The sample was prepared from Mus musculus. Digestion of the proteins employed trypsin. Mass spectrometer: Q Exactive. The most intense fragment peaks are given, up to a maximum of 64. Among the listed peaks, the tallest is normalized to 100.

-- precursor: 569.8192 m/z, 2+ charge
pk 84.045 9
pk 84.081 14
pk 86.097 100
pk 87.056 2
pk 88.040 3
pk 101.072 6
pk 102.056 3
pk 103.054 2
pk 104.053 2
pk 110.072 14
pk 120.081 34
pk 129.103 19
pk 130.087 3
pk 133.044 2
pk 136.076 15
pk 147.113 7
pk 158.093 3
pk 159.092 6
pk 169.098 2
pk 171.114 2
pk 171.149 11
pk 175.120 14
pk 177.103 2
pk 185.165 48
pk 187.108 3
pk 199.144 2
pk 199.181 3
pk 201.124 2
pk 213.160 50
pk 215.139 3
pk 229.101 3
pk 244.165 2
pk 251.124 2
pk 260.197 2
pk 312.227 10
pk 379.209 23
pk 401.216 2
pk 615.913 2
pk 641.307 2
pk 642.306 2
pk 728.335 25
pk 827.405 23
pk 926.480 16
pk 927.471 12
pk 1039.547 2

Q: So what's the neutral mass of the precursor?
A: Neutral mass = 2 × (m/z − 1.00728) = 1137.624 Da.

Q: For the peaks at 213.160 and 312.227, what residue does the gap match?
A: The residue matching the gap of 99.067 is valine (V), residue mass 99.068.

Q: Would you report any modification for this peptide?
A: No, there is none to report.

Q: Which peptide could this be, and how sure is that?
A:
#1 VLVVSFDGFR [near certain, 99%]

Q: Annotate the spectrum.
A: 86.097 = L/I immonium, 88.040 = D immonium, 120.081 = F immonium, 158.093 = y1-NH3, 169.098 = int VS-H2O, 171.149 = int VV-CO, 175.120 = y1, 185.165 = a2, 187.108 = int VS, 199.144 = int VV, 213.160 = b2, 312.227 = b3, 379.209 = y3, 641.307 = y5, 728.335 = y6, 827.405 = y7, 926.480 = y8, 1039.547 = y9

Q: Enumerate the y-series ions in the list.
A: y1, y3, y5, y6, y7, y8 and y9.